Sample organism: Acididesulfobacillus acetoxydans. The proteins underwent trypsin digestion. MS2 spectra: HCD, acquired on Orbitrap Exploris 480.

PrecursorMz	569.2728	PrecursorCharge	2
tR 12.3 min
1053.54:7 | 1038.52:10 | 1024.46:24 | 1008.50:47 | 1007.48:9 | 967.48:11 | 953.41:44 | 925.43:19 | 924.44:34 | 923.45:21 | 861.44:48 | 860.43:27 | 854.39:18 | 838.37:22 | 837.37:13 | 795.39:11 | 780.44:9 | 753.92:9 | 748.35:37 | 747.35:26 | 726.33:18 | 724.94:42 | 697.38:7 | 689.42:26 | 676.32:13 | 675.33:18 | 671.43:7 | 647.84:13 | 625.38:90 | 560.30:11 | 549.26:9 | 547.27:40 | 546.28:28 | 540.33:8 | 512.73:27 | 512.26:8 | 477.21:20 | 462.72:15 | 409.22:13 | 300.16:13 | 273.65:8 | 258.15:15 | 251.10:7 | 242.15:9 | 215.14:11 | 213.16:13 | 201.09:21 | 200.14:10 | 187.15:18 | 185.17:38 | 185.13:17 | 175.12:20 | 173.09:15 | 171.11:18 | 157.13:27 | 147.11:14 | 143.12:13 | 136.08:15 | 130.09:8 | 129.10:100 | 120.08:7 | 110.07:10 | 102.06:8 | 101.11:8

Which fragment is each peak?
imm E	102.06
imm H	110.07
imm Y	136.08
a2	157.13
y1	175.12
b2	185.13
y4^2	273.65
b3	300.16
y3	409.22
y7^2	477.21
y8^2	512.73
y4	546.28
y5	675.33
y7	953.41
y8	1024.46

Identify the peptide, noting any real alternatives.
  LADYEHYAR (confidence 99%)

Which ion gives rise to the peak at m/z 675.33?
Ion: y5. m/z: 675.33. Corresponds to the last 5 residues (EHYAR), charge 1+.

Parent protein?
Cro/C1-type HTH domain protein (DEACI_0087, A0A8S0Y1G7), residues 117 to 125.

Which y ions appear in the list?
y1, y3, y4, y5, y7 and y8.